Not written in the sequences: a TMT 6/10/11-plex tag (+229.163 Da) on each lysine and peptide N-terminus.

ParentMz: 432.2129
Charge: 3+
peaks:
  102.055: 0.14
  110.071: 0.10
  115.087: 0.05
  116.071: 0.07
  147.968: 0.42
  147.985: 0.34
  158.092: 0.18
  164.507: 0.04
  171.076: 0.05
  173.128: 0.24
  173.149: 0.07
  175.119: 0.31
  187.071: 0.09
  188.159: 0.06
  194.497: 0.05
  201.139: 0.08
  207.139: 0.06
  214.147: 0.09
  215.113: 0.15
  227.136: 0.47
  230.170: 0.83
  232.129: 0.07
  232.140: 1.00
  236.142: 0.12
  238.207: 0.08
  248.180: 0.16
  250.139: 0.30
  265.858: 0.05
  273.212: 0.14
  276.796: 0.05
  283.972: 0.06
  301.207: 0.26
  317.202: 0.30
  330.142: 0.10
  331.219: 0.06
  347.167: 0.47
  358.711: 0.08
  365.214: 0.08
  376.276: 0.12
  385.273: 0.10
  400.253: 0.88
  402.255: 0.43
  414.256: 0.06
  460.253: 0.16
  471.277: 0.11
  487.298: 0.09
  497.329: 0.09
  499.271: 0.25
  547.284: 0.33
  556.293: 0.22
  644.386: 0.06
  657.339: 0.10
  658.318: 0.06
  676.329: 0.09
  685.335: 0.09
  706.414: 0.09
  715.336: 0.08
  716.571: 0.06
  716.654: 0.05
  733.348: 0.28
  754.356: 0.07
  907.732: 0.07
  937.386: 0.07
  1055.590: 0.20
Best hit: AM[+15.9949]NGESLDGR - 0.99
Formula: C48[13C]4H88N15[15N]O20S; Precursor error: -1.3 ppm; Bond coverage: 8 of 9; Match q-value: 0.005; Precursor neutral mass: 1293.617 Da; Order not shown by the fragments: M2-N3
Labelled peaks:
  102.055 imm(E)
  158.092 y1-NH3
  175.119 y1
  215.113 y2-NH3
  230.170 cleaved tag
  232.140 y2
  273.212 a1
  301.207 b1
  330.142 y3-NH3
  347.167 y3
  460.253 y4
  547.284 y5
  658.318 y6-H2O
  676.329 y6
  715.336 y7-H2O
  733.348 y7

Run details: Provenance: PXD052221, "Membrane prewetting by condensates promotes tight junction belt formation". The origin of the sample is Canis lupus familiaris. The sample: strain: MDCK-II. Enzymatic digestion was performed using trypsin. Mass spectrometer used: Orbitrap Fusion Lumos.